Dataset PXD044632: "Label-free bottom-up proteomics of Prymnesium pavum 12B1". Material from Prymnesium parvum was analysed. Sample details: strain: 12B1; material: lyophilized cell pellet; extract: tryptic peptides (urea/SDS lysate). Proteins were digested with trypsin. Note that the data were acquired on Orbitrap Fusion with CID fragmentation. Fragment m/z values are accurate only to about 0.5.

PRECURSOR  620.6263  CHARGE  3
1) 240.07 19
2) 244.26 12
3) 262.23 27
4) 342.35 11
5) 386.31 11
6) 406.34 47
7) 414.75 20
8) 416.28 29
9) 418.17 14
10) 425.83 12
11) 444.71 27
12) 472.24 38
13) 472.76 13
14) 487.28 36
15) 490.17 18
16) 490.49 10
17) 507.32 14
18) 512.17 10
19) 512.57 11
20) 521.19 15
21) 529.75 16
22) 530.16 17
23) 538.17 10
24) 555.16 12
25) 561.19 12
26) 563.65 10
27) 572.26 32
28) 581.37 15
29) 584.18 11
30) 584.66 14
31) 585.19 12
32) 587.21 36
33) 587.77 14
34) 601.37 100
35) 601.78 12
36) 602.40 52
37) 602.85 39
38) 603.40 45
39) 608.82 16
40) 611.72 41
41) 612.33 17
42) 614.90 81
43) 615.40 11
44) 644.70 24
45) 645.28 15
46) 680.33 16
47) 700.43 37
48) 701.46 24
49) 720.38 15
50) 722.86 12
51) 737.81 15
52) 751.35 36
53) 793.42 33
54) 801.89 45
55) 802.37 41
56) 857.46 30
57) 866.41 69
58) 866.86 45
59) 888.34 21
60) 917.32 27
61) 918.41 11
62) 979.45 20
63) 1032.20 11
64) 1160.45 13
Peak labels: 416.28: y_3+, 487.28: y_4+, 244.26: y_4++, 601.37: y_5+, 700.43: y_6+, 414.75: y_7++, 472.24: y_8++, 529.75: y_9++, 587.21: y_10++, 644.70: y_11++, 737.81: y_13++, 801.89: y_14++, 866.41: y_15++, 572.26: b_5+, 917.32: b_8+, 1160.45: b_10+, 722.86: b_13++, 240.07: b_2-H2O+, 614.90: precursor-H2O+++, 918.41: b_8+ 13C
Best hit: KEQADDDDDQVNAIKR
Estimated confidence: confident
Formula: C74H122N24O32
Calculated mass: 1858.8657 Da
Share of listed intensity explained: 43%
Bonds covered: 12 of 15
Taxon: Prymnesium parvum
Observed mass: 1858.857 Da
Order not fixed by the main ion series: A4-D5, I14-R16